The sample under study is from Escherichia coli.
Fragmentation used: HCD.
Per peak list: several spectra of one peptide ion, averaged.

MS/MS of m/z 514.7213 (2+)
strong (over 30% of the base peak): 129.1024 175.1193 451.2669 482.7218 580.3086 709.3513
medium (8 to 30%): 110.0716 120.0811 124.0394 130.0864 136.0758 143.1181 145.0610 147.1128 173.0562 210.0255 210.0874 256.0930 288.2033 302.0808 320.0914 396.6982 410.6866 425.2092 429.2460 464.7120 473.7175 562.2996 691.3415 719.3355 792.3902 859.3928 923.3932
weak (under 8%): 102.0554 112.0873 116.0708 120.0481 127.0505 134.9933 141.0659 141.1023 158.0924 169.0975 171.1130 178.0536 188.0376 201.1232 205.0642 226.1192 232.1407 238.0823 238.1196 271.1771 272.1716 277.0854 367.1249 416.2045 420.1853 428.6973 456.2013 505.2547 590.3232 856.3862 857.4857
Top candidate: DGM[+15.9949]EEYIR (0.99)
PTMs: oxidation on M3
Theoretical neutral mass: 1027.4281 Da
Matched intensity: 57%
Bond coverage: 6 of 7
Order not shown by the fragments: D1-G2
Peak annotations: 709.3513 y5; 175.1193 y1; 580.3086 y4; 451.2669 y3; 482.7218 p-CH4SO^2; 691.3415 y5-H2O; 288.2033 y2; 396.6982 y6-CH4SO^2; 320.0914 b3; 136.0758 imm. Y; 302.0808 b3-H2O; 173.0562 b2; 256.0930 b3-CH4SO; 145.0610 a2; 792.3902 y6-CH4SO; 562.2996 y4-H2O; 428.6973 y6^2; 158.0924 y1-NH3; 277.0854 internal M[+15.9949]E; 856.3862 y6; 271.1771 y2-NH3; 205.0642 internal GM[+15.9949]; 420.1853 y6-NH3^2; 102.0554 imm. E; 112.0873 imm. R-NH3